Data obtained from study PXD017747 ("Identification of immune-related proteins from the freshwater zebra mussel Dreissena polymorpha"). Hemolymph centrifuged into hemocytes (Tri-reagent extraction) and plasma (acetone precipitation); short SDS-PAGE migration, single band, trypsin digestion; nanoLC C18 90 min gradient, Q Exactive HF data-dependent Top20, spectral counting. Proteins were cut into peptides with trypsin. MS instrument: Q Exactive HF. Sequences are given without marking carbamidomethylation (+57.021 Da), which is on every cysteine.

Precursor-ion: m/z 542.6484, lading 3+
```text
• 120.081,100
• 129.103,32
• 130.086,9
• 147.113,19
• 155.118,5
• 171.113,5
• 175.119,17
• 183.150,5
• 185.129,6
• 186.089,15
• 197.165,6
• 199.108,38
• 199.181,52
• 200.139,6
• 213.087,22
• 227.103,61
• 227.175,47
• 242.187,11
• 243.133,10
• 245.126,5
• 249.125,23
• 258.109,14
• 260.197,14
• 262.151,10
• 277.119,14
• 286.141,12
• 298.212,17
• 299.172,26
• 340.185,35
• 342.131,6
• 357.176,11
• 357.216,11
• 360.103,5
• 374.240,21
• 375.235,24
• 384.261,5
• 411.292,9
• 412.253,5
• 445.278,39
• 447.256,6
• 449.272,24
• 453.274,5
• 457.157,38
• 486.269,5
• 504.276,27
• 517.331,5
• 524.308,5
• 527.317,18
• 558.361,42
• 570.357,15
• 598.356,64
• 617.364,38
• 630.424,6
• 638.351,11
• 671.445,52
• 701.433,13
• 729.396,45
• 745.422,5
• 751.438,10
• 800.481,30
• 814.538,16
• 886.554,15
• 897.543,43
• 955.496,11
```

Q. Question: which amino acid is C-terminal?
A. Lysine (K).

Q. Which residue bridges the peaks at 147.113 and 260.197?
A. The interval measures 113.084 and matches leucine or isoleucine (L/I), residue mass 113.084.

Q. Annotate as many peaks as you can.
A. 129.103: y1-H2O, 130.086: y1-NH3, 147.113: y1, 242.187: b2, 258.109: internal DAA, 260.197: y2, 286.141: internal VDA, 298.212: internal LLA, 299.172: internal LAN, 340.185: internal PEL, 357.176: internal VDAA, 357.216: y3-NH3, 374.240: y3, 412.253: internal LLAN, 445.278: y4, 449.272: y8^2+, 453.274: internal PELL, 524.308: internal PELLA, 527.317: b5, 558.361: y5, 570.357: a6, 598.356: b6, 638.351: internal PELLAN, 671.445: y6, 729.396: b7, 800.481: y7, 897.543: y8, 955.496: b9

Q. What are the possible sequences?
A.
  KLVDAAMPELLANIK 0.99

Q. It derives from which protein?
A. Malate dehydrogenase (DPMN_015917, A0A9D4S426), residues 314 to 328.

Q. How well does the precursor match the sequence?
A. The error is +0.7 ppm relative to the theoretical m/z of 542.6480.

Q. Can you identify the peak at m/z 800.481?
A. m/z 800.481 is y7: the last 7 residues (ELLANIK), charge 1+.

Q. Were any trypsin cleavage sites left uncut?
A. 1, after K1.